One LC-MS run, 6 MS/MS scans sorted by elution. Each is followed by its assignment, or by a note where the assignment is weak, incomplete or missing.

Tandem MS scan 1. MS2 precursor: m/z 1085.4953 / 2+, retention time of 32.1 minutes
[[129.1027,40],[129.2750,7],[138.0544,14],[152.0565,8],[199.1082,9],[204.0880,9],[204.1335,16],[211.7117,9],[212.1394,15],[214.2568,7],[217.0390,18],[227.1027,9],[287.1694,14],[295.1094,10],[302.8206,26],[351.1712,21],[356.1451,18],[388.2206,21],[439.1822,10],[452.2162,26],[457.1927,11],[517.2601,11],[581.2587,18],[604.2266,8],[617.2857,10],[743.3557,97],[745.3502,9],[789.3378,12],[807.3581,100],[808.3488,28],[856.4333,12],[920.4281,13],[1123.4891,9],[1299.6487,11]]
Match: KM[Oxidation]FEEQANQQIPEETM[Oxidation]GK
Confidence in the match: 90%
PTMs: oxidation on M2 and oxidation on M16
Molecular formula: C90H144N24O34S2
Theoretical neutral mass: 2168.9718 Da
Bond coverage: 7 of 17
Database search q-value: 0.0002
Stretches of unproven order: K1-E5, Q6-Q10, P12-E13, G17-K18
Explained peaks: 204.1335 y2 +GK, 351.1712 y3 +M[Oxidation], 452.2162 y4 +T, 581.2587 y5 +E, 807.3581 y7 +PE, 920.4281 y8 +I, 745.3502 y13²⁺, 129.1027 y1-H2O, 287.1694 y3-CH4SO, 388.2206 y4-CH4SO, 517.2601 y5-CH4SO, 743.3557 y7-CH4SO, 789.3378 y7-H2O, 856.4333 y8-CH4SO, 212.1394 b2-CH4SO, 356.1451 internal PEE, 457.1927 internal PEET, 604.2266 internal PEETM[Oxidation]

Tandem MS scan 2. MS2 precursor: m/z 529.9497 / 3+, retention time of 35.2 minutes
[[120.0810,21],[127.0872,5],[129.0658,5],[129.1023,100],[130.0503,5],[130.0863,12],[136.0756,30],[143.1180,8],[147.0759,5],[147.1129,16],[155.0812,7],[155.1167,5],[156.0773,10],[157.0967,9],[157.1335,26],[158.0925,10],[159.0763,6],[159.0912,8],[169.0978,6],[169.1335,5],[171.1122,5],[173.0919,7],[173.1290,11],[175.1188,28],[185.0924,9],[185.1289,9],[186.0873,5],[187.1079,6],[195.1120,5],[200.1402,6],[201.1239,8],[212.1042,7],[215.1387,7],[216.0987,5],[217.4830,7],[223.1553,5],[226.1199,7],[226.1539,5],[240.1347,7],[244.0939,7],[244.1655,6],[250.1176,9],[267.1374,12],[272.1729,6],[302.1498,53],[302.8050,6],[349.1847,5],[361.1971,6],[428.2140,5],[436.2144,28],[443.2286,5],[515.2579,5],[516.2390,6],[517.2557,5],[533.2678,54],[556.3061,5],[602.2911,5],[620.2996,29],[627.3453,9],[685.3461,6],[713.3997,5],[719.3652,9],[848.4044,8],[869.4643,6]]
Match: ALNEKAIEVSPSSSR
Confidence in the match: 99%
PTMs: none
Molecular formula: C66H114N20O25
Theoretical neutral mass: 1586.8264 Da
Bond coverage: 11 of 14
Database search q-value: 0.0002
Stretches of unproven order: A1-L2, N3-E4
Explained peaks: 175.1188 y1 +R, 349.1847 y3 +SS, 436.2144 y4 +S, 533.2678 y5 +P, 267.1374 y5²⁺, 620.2996 y6 +S, 719.3652 y7 +V, 848.4044 y8 +E, 185.1289 b2 +AL, 428.2140 b4 +NE, 556.3061 b5 +K, 627.3453 b6 +A, 869.4643 b8 +IE, 158.0925 y1-NH3, 515.2579 y5-H2O, 516.2390 y5-NH3, 602.2911 y6-H2O, 157.1335 a2

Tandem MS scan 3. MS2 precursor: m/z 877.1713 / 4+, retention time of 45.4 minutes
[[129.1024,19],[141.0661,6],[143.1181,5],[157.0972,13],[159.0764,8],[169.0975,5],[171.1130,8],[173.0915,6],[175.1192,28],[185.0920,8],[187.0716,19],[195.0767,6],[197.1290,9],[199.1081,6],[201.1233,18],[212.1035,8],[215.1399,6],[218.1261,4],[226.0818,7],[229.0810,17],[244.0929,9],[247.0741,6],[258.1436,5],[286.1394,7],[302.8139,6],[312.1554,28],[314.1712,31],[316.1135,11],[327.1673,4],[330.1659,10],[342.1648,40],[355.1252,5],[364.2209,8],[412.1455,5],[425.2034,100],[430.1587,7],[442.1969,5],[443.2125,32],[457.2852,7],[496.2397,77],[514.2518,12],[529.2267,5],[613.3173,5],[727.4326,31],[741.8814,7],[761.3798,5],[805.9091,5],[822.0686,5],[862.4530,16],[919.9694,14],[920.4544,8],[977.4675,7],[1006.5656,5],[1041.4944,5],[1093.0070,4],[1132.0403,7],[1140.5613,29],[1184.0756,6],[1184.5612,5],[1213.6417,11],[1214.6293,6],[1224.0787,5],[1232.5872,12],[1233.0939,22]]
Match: [Acetyl]-ADITAVGEENPSPTQDDLQQAAGNGAADNRGPKR
Confidence in the match: 99%
PTMs: acetylation on the N-terminus
Molecular formula: C142H229N47O57
Theoretical neutral mass: 3504.6465 Da
Bond coverage: 17 of 33
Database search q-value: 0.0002
Stretches of unproven order: A1-D2, G7-N10, P13-T14, Q20-D28, N29-R30, G31-K33
Explained peaks: 175.1192 y1 +R, 457.2852 y4 +GPK, 727.4326 y6 +NR, 364.2209 y6²⁺, 741.8814 y15²⁺, 805.9091 y16²⁺ +Q, 862.4530 y17²⁺ +L, 919.9694 y18²⁺ +D, 977.4675 y19²⁺ +D, 1041.4944 y20²⁺ +Q, 1140.5613 y22²⁺ +PT, 1184.0756 y23²⁺ +S, 1232.5872 y24²⁺ +P, 822.0686 y24³⁺, 229.0810 b2 +[Acetyl]-AD, 342.1648 b3 +I, 443.2125 b4 +T, 514.2518 b5 +A, 613.3173 b6 +V, 1132.0403 y22-NH3²⁺, 1224.0787 y24-NH3²⁺, 425.2034 b4-H2O, 496.2397 b5-H2O, 314.1712 a3, 129.1024 internal VG-CO, 143.1181 internal AV-CO, 157.0972 internal VG, 159.0764 internal GE-CO, 171.1130 internal AV, 173.0915 internal TA, 185.0920 internal PS, 187.0716 internal GE, 197.1290 internal IT-H2O, 199.1081 internal PT, 212.1035 internal NP, 215.1399 internal IT, 226.0818 internal EN-H2O, 244.0929 internal EN, 286.1394 internal VGE, 312.1554 internal DIT-H2O, 316.1135 internal GEE, 327.1673 internal PTQ, 330.1659 internal DIT, 430.1587 internal GEEN, 442.1969 internal PTQD, 1233.0939 y24²⁺ iso1

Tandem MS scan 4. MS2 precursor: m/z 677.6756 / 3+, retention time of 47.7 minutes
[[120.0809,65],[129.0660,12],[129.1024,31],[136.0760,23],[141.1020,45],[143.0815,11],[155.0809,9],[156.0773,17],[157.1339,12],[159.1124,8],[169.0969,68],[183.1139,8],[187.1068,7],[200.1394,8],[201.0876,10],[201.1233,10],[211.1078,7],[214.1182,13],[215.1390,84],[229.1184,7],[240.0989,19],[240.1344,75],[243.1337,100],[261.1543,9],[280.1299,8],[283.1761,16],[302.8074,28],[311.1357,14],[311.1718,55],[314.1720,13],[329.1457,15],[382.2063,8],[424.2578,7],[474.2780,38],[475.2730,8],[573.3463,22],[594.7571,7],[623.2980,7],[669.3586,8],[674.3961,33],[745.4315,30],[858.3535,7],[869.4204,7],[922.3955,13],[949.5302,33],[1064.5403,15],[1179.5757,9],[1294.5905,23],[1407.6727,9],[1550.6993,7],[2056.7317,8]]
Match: IEAPAAAIDDDGFATVGRGGK
Confidence in the match: 99%
PTMs: none
Molecular formula: C87H139N25O31
Theoretical neutral mass: 2030.0069 Da
Bond coverage: 12 of 20
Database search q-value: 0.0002
Stretches of unproven order: I1-E2, P4-A7, G12-F13, G17-R18, G19-K21
Explained peaks: 261.1543 y3 +GGK, 474.2780 y5 +GR, 573.3463 y6 +V, 674.3961 y7 +T, 745.4315 y8 +A, 949.5302 y10 +GF, 475.2730 y10²⁺, 1064.5403 y11 +D, 1179.5757 y12 +D, 1294.5905 y13 +D, 1407.6727 y14 +I, 243.1337 b2 +IE, 314.1720 b3 +A, 129.1024 y1-H2O, 187.1068 y2-NH3, 215.1390 a2, 141.1020 internal AP-CO, 143.0815 internal AA, 169.0969 internal AP, 183.1139 internal TV-H2O, 201.0876 internal EA, 201.1233 internal TV, 214.1182 internal AAA, 229.1184 internal ID, 240.1344 internal APA, 311.1718 internal APAA, 424.2578 internal PAAAI, 120.0809 immonium F

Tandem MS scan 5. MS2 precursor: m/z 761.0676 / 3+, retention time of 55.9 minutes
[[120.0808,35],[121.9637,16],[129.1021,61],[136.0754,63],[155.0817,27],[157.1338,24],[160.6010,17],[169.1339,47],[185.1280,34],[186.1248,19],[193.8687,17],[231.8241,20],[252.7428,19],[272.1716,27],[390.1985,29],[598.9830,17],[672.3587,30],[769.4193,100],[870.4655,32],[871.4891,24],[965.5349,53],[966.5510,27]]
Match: KPPFTVEAPGYEPVPGETIPR
Confidence in the match: 90%
PTMs: none
Molecular formula: C106H161N25O31
Theoretical neutral mass: 2280.1790 Da
Bond coverage: 5 of 20
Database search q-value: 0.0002
Stretches of unproven order: K1-A8, P9-E12, P13-V14, G16-I19, P20-R21
Explained peaks: 272.1716 y2 +PR, 672.3587 y6, 769.4193 y7 +P, 965.5349 y9 +PV, 870.4655 b8, 155.0817 internal PG, 120.0808 immonium F, 136.0754 immonium Y

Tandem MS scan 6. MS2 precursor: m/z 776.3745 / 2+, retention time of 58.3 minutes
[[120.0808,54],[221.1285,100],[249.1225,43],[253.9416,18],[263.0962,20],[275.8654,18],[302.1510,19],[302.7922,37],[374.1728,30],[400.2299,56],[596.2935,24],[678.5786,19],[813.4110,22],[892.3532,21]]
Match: TFFDIDINGEPAGR
Confidence in the match: 60%
Explained peaks: 400.2299 y4, 813.4110 y8, 249.1225 b2 +TF, 221.1285 a2, 120.0808 immonium F

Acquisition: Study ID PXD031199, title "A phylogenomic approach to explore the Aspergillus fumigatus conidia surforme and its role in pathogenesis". The sample: material: conidial surface peptides (trypsin shaving); medium: potato dextrose agar. Protease: trypsin. MS instrument: Q Exactive HF.